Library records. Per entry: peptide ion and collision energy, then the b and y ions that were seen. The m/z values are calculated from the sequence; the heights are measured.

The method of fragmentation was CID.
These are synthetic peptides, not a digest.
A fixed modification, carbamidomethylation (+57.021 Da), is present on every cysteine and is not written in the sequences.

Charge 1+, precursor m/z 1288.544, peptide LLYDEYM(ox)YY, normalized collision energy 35
390.239: 1 (b3)
492.180: 5 (y3)
505.266: 3 (b4)
634.308: 8 (b5)
655.243: 13 (y4)
784.286: 4 (y5)
797.372: 24 (b6)
899.313: 11 (y6)
944.407: 53 (b7)
1062.376: 29 (y7)
1107.470: 100 (b8)
1175.460: 1 (y8)

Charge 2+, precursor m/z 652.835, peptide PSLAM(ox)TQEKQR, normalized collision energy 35
185.092: 1 (b2)
298.176: 15 (b3)
303.178: 23 (y2)
369.213: 19 (b4)
395.214: 3 (y6²⁺)
431.272: 91 (y3)
468.732: 13 (y7²⁺)
504.251: 27 (y8²⁺)
516.249: 14 (b5)
560.315: 75 (y4)
560.793: 75 (y9²⁺)
565.779: 4 (b10²⁺)
604.309: 100 (y10²⁺)
617.296: 10 (b6)
688.374: 23 (y5)
745.355: 10 (b7)
789.421: 77 (y6)
874.398: 35 (b8)
936.457: 49 (y7)
1002.492: 18 (b9)
1007.494: 33 (y8)
1120.578: 8 (y9)
1130.551: 10 (b10)
1207.610: 6 (y10)

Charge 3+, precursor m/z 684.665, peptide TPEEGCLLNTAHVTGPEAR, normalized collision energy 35
199.108: 3 (b2)
246.156: 17 (y2)
265.140: 1 (y5²⁺)
328.150: 7 (b3)
365.198: 1 (y7²⁺)
375.199: 2 (y3)
433.728: 26 (y8²⁺)
457.193: 13 (b4)
469.246: 6 (y9²⁺)
472.251: 6 (y4)
514.214: 5 (b5)
519.770: 6 (y10²⁺)
529.273: 17 (y5)
576.791: 27 (y11²⁺)
630.321: 63 (y6)
633.333: 33 (y12²⁺)
662.304: 40 (b12²⁺)
674.245: 2 (b6)
689.875: 10 (y13²⁺)
711.838: 15 (b13²⁺)
729.389: 29 (y7)
762.362: 14 (b14²⁺)
769.891: 22 (y14²⁺)
787.329: 15 (b7)
790.872: 9 (b15²⁺)
798.402: 100 (y15²⁺)
862.923: 72 (y16²⁺)
866.448: 24 (y8)
900.413: 6 (b8)
903.920: 43 (b17²⁺)
927.444: 33 (y17²⁺)
937.485: 10 (y9)
939.439: 6 (b18²⁺)
975.971: 9 (y18²⁺)
1014.456: 3 (b9)
1038.533: 4 (y10)
1115.504: 1 (b10)
1152.576: 5 (y11)
1186.541: 6 (b11)
1265.660: 1 (y12)
1422.668: 1 (b13)

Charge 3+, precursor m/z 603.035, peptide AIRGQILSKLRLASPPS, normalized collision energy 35
171.118: 1 (b3²⁺)
185.128: 1 (b2)
203.103: 9 (y2)
300.155: 27 (y3)
320.200: 1 (b6²⁺)
341.230: 1 (b3)
364.208: 1 (y7²⁺)
376.742: 1 (b7²⁺)
387.187: 6 (y4)
398.251: 1 (b4)
420.259: 1 (b8²⁺)
458.225: 1 (y5)
484.306: 1 (b9²⁺)
484.798: 2 (y9²⁺)
526.310: 10 (b5)
528.314: 3 (y10²⁺)
540.848: 5 (b10²⁺)
571.309: 2 (y6)
584.856: 7 (y11²⁺)
618.899: 3 (b11²⁺)
639.394: 10 (b6)
641.398: 1 (y12²⁺)
675.441: 3 (b12²⁺)
705.427: 1 (y13²⁺)
710.959: 39 (b13²⁺)
727.410: 4 (y7)
752.478: 6 (b7)
754.475: 100 (b14²⁺)
803.002: 16 (b15²⁺)
811.989: 1 (y15²⁺)
839.510: 5 (b8)
840.494: 8 (y8)
851.528: 4 (b16²⁺)
868.531: 1 (y16²⁺)
967.605: 1 (b9)
968.589: 2 (y9)
1055.621: 3 (y10)
1080.689: 1 (b10)
1168.705: 1 (y11)

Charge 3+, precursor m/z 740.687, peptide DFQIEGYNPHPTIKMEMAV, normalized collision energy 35
263.103: 4 (b2)
320.164: 1 (y3)
391.161: 14 (b3)
411.217: 2 (y7²⁺)
449.206: 1 (y4)
504.245: 11 (b4)
510.267: 2 (y9²⁺)
578.796: 7 (y10²⁺)
580.247: 2 (y5)
601.267: 1 (b10²⁺)
627.323: 24 (y11²⁺)
633.288: 17 (b5)
649.794: 4 (b11²⁺)
684.344: 30 (y12²⁺)
690.309: 7 (b6)
700.318: 5 (b12²⁺)
708.342: 9 (y6)
765.876: 13 (y13²⁺)
794.387: 75 (y14²⁺)
821.426: 2 (y7)
853.373: 8 (b7)
858.908: 100 (y15²⁺)
886.427: 5 (b15²⁺)
915.450: 68 (y16²⁺)
922.474: 3 (y8)
967.416: 6 (b8)
979.479: 18 (y17²⁺)
1016.469: 1 (b17²⁺)
1019.526: 5 (y9)
1051.987: 5 (b18²⁺)
1053.013: 12 (y18²⁺)
1064.468: 1 (b9)
1156.585: 1 (y10)
1201.527: 1 (b10)
1253.638: 1 (y11)
1367.681: 1 (y12)
1399.628: 1 (b12)

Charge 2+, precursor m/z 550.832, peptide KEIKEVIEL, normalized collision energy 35
250.166: 1 (b4²⁺)
258.145: 8 (b2)
261.145: 15 (y2)
364.221: 2 (b6²⁺)
371.229: 28 (b3)
374.229: 8 (y3)
420.763: 12 (b7²⁺)
422.263: 2 (y7²⁺)
473.297: 6 (y4)
485.284: 80 (b8²⁺)
486.784: 1 (y8²⁺)
499.324: 13 (b4)
602.340: 3 (y5)
628.366: 7 (b5)
727.435: 31 (b6)
730.435: 12 (y6)
840.519: 100 (b7)
843.519: 25 (y7)
969.562: 17 (b8)
972.561: 48 (y8)